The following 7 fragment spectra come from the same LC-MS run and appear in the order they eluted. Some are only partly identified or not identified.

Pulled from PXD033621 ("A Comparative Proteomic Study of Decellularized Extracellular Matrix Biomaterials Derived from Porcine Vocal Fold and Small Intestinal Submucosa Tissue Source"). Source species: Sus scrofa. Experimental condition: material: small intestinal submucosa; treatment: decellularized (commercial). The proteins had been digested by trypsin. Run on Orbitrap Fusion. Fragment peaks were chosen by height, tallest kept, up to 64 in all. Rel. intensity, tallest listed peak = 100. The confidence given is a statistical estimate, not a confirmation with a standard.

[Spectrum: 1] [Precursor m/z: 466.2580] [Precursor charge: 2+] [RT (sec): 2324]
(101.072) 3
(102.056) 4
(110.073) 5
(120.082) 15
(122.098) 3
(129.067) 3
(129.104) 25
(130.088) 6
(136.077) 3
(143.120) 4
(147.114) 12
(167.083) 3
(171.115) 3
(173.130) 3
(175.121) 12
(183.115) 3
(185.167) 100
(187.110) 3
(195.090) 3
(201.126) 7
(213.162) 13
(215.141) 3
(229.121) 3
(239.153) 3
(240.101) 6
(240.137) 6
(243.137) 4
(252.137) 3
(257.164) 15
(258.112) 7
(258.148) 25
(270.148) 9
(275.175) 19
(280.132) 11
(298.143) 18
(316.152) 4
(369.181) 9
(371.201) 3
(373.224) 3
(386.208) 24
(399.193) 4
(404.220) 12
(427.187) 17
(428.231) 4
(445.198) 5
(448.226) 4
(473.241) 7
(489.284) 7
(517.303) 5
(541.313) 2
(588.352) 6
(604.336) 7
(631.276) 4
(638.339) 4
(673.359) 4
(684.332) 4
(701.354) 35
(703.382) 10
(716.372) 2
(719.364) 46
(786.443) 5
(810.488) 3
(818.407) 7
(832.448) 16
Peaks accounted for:
- 147.11: y1
- 275.18: y2
- 404.22: y3
- 517.30: y4
- 604.34: y5
- 719.36: y6
- 832.45: y7
- 213.16: b2
- 129.10: y1-H2O
- 130.09: y1-NH3
- 257.16: y2-H2O
- 258.15: y2-NH3
- 386.21: y3-H2O
- 701.35: y6-H2O
- 185.17: a2
- 173.13: int SI-CO
- 183.12: int SI-H2O
- 201.13: int SI
- 215.14: int IE-CO
- 229.12: int IS[+27.9949]
- 240.10: int EQ-H2O
- 243.14: int IE
- 258.11: int EQ
- 298.14: int IS[+27.9949]S-H2O
- 316.15: int IS[+27.9949]S
- 445.20: int S[+27.9949]SIE
- 101.07: imm(Q)
- 102.06: imm(E)
Proposed peptide: VIS[+27.9949]SIEQK
Probability: 85%
Alternatives: something unlisted (confidence 15%)
Share of listed intensity explained: 68%
Cleavages seen: 7 of 7

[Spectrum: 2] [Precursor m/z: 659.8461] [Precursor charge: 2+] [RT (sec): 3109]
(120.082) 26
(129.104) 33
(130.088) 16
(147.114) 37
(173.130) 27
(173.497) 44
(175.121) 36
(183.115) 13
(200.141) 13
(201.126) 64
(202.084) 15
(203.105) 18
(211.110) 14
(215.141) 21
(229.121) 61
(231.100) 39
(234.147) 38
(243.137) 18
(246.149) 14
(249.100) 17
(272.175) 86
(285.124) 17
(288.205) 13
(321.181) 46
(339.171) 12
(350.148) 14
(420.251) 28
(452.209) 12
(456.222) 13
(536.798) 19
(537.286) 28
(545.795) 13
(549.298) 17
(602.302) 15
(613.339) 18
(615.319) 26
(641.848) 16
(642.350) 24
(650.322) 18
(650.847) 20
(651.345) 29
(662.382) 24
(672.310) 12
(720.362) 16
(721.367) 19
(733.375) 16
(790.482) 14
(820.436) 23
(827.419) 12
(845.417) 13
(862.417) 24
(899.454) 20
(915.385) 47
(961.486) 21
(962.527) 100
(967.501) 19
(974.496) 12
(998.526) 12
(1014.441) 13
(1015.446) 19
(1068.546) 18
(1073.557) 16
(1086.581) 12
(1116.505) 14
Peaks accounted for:
- 147.11: y1
- 234.15: y2
- 321.18: y3
- 420.25: y4
- 549.30: y5
- 662.38: y6
- 790.48: y7
- 962.53: y9
- 545.80: y10²⁺
- 229.12: b2
- 899.45: b8
- 998.53: b9
- 129.10: y1-H2O
- 130.09: y1-NH3
- 1073.56: y10-NH3
- 536.80: y10-H2O²⁺
- 537.29: y10-NH3²⁺
- 211.11: b2-H2O
- 339.17: b3-H2O
- 201.13: a2
- 650.85: prec-H2O²⁺
- 651.35: prec-NH3²⁺
Proposed peptide: S[+27.9949]LQGDKLEVSSK
Probability: 55%
Alternatives: [+27.9949]-SLQGDKLEVSSK (confidence 30%); something unlisted (confidence 15%)
The peaks do not settle the modification site.

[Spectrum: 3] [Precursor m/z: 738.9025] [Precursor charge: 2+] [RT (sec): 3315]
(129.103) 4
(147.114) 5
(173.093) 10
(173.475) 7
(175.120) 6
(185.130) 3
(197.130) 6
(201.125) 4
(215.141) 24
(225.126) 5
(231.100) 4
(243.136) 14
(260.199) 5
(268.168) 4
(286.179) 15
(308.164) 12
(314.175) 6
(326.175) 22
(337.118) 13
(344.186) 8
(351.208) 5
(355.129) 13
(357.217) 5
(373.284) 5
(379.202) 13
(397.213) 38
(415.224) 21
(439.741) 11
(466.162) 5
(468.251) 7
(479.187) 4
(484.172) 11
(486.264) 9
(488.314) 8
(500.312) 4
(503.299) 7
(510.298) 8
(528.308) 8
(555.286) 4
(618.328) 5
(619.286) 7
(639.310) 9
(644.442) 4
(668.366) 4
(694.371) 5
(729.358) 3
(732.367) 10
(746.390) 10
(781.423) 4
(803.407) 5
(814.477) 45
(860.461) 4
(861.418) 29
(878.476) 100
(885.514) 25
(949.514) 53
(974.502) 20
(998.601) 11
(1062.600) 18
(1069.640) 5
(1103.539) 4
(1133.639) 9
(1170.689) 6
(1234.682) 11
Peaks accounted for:
- 147.11: y1
- 260.20: y2
- 781.42: y6
- 878.48: y7
- 439.74: y7²⁺
- 949.51: y8
- 1062.60: y9
- 1133.64: y10
- 1234.68: y11
- 243.14: b2
- 344.19: b3
- 415.22: b4
- 528.31: b5
- 129.10: y1-H2O
- 814.48: y7-CH4SO
- 860.46: y7-H2O
- 885.51: y8-CH4SO
- 998.60: y9-CH4SO
- 1069.64: y10-CH4SO
- 1170.69: y11-CH4SO
- 225.13: b2-H2O
- 326.18: b3-H2O
- 397.21: b4-H2O
- 510.30: b5-H2O
- 215.14: a2
- 500.31: a5
- 173.09: int TA
- 185.13: int AL
- 268.17: int ITA-H2O
- 286.18: int ITA
- 357.22: int TALA
- 619.29: int PSTM[+15.9949]K[+58.0055]
- 732.37: int PSTM[+15.9949]K[+58.0055]I
Proposed peptide: EITALAPSTM[+15.9949]K[+58.0055]IK
Probability: 60%
Alternatives: ELTALAPSTM[+15.9949]K[+58.0055]IK (confidence 10%); something unlisted (confidence 30%)
The I/L forms fit the peaks equally well.

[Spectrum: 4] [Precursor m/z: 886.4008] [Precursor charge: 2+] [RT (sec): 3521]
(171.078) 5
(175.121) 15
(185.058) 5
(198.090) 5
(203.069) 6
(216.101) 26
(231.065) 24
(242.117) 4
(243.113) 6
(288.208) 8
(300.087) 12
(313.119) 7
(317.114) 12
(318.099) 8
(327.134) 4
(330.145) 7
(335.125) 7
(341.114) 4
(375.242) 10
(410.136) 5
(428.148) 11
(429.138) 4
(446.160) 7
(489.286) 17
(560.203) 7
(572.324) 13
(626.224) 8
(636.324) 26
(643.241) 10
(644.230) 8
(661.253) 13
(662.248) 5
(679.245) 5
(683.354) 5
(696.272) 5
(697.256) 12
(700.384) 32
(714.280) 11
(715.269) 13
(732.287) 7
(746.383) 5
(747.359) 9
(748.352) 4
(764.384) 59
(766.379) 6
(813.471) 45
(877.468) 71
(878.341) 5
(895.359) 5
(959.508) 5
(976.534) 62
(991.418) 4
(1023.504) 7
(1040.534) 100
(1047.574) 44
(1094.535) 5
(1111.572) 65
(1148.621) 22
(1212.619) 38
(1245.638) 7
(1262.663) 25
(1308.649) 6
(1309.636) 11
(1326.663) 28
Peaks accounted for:
- 175.12: y1
- 288.21: y2
- 375.24: y3
- 489.29: y4
- 636.32: y5
- 764.38: y6
- 877.47: y7
- 1040.53: y8
- 1111.57: y9
- 1212.62: y10
- 1326.66: y11
- 231.07: b2
- 318.10: b3
- 446.16: b4
- 560.20: b5
- 661.25: b6
- 732.29: b7
- 895.36: b8
- 572.32: y5-CH4SO
- 700.38: y6-CH4SO
- 747.36: y6-NH3
- 813.47: y7-CH4SO
- 976.53: y8-CH4SO
- 1023.50: y8-NH3
- 1047.57: y9-CH4SO
- 1148.62: y10-CH4SO
- 1262.66: y11-CH4SO
- 1308.65: y11-H2O
- 1309.64: y11-NH3
- 300.09: b3-H2O
- 428.15: b4-H2O
- 643.24: b6-H2O
- 644.23: b6-NH3
- 714.28: b7-H2O
- 715.27: b7-NH3
- 991.42: b9-NH3
- 203.07: a2
- 198.09: int SQ-H2O
- 216.10: int SQ
- 243.11: int QN
- 330.15: int SQN
Proposed peptide: DDSQNTAYLQM[+15.9949]NSLR
Probability: 80%
Alternatives: DN[+0.9840]SQNTAYLQM[+15.9949]NSLR (confidence 10%)
More than one sequence is compatible with the scan.

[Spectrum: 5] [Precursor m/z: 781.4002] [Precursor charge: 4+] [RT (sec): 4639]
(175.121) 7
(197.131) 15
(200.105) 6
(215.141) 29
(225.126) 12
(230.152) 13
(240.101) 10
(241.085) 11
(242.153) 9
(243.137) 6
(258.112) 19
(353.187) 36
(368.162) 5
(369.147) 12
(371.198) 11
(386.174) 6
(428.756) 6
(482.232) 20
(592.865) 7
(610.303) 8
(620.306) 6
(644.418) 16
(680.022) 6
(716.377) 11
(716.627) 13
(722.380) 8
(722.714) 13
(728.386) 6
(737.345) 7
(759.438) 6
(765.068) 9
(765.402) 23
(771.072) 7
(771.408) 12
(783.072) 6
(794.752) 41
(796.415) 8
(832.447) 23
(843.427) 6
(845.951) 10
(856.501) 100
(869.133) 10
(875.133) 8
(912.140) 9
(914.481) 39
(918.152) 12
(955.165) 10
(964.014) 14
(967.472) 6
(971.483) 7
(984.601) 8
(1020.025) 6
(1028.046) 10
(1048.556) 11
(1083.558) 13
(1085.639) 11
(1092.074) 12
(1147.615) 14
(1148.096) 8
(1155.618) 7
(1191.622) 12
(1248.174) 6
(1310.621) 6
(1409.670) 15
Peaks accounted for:
- 175.12: y1
- 644.42: y6
- 856.50: y8
- 428.76: y8²⁺
- 984.60: y9
- 1085.64: y10
- 592.87: y11²⁺
- 796.42: y14²⁺
- 845.95: y15²⁺
- 914.48: y16²⁺
- 964.01: y17²⁺
- 1028.05: y18²⁺
- 1092.07: y19²⁺
- 728.39: y19³⁺
- 771.07: y20³⁺
- 1191.62: y21²⁺
- 794.75: y21³⁺
- 1248.17: y22²⁺
- 832.45: y22³⁺
- 875.13: y23³⁺
- 918.15: y24³⁺
- 243.14: b2
- 371.20: b3
- 1083.56: y19-NH3²⁺
- 225.13: b2-H2O
- 353.19: b3-H2O
- 482.23: b4-H2O
- 215.14: a2
- 200.11: int AQ
- 230.15: int TK
- 240.10: int QE-H2O
- 242.15: int LQ
- 258.11: int QE
- 368.16: int QEQ-H2O
- 386.17: int QEQ
- 771.41: y20³⁺ isotope
Proposed peptide: ELQEQLAQQQVHVEM[+31.9898]DVTKPDLTAALR
Probability: 85%
Alternatives: something unlisted (confidence 15%)
Share of listed intensity explained: 68%
Cleavages seen: 18 of 26

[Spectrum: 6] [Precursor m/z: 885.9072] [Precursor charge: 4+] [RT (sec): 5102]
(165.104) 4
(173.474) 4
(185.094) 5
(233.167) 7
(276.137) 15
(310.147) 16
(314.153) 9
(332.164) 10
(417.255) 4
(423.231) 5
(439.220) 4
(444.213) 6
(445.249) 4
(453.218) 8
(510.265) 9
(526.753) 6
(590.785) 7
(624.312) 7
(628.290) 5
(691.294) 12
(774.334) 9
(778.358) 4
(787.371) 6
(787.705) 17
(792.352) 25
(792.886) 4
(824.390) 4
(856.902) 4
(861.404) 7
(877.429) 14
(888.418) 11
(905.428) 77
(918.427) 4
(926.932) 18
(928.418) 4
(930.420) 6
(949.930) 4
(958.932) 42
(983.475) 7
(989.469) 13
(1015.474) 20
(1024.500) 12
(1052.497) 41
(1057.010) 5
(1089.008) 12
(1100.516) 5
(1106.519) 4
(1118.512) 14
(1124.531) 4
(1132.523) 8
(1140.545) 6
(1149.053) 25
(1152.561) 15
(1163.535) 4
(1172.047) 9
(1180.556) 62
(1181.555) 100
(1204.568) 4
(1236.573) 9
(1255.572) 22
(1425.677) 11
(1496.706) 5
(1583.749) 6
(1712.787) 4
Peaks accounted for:
- 310.15: y2
- 423.23: y3
- 510.27: y4
- 624.31: y5
- 787.37: y6
- 888.42: y7
- 989.47: y8
- 1118.51: y9
- 1255.57: y10
- 628.29: y10²⁺
- 1425.68: y12
- 1496.71: y13
- 1583.75: y14
- 1712.79: y15
- 856.90: y15²⁺
- 930.42: y16²⁺
- 958.93: y17²⁺
- 1015.47: y18²⁺
- 1089.01: y19²⁺
- 1132.52: y20²⁺
- 787.71: y21³⁺
- 691.29: b5
- 905.43: b7
- 453.22: b7²⁺
- 1052.50: b8
- 526.75: b8²⁺
- 1180.56: b9
- 590.79: b9²⁺
- 926.93: y17-CH4SO²⁺
- 949.93: y17-H2O²⁺
- 983.48: y18-CH4SO²⁺
- 1057.01: y19-CH4SO²⁺
- 1172.05: y21-H2O²⁺
- 1236.57: y22-NH3²⁺
- 774.33: b6-H2O
- 444.21: b7-H2O²⁺
- 1163.54: b9-NH3
- 877.43: a7
- 1024.50: a8
- 1152.56: a9
- 185.09: int PS
- 276.14: int FQ
- 314.15: int PSF-H2O
- 332.16: int PSF
- 445.25: int PSFI
Proposed peptide: FRC[+58.0055]PETLFQPSFIGM[+15.9949]ESAGIHETTYNSIM[+31.9898]K
Probability: 90%
Share of listed intensity explained: 73%
Cleavages seen: 22 of 29

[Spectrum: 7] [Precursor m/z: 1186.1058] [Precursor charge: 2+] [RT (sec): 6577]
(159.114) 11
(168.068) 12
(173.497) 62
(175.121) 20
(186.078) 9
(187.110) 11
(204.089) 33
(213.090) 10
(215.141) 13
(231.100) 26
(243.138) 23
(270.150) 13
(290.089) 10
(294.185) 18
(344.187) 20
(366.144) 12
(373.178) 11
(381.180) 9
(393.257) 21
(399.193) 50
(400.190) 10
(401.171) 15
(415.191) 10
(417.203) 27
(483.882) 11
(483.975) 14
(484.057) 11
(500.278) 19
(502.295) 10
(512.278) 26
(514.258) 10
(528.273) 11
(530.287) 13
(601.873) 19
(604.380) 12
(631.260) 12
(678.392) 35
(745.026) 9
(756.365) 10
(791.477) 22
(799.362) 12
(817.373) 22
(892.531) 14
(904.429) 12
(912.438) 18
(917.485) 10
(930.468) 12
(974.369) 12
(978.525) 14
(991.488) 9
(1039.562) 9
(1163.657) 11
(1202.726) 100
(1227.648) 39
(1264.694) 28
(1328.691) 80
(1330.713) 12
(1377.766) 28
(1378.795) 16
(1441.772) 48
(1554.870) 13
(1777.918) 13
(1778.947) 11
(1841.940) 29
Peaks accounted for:
- 294.19: y2
- 393.26: y3
- 678.39: y6
- 791.48: y7
- 892.53: y8
- 1039.56: y9
- 1227.65: y11
- 1328.69: y12
- 1441.77: y13
- 1554.87: y14
- 1841.94: y17
- 187.11: b2
- 417.20: b4
- 530.29: b5
- 817.37: b8
- 930.47: b9
- 1264.69: y12-CH4SO
- 270.15: b3-H2O
- 399.19: b4-H2O
- 512.28: b5-H2O
- 799.36: b8-H2O
- 912.44: b9-H2O
- 159.11: a2
- 502.30: a5
- 213.09: int TE-H2O
- 215.14: int IT
- 231.10: int TE
- 243.14: int EL
- 344.19: int TEL
- 401.17: int LN[+0.9840]GD
- 415.19: int ELN[+0.9840]G
Proposed peptide: SVTELN[+0.9840]GDIITSTM[+15.9949]TLGDIVFK
Probability: 90%
Share of listed intensity explained: 55%
Cleavages seen: 13 of 21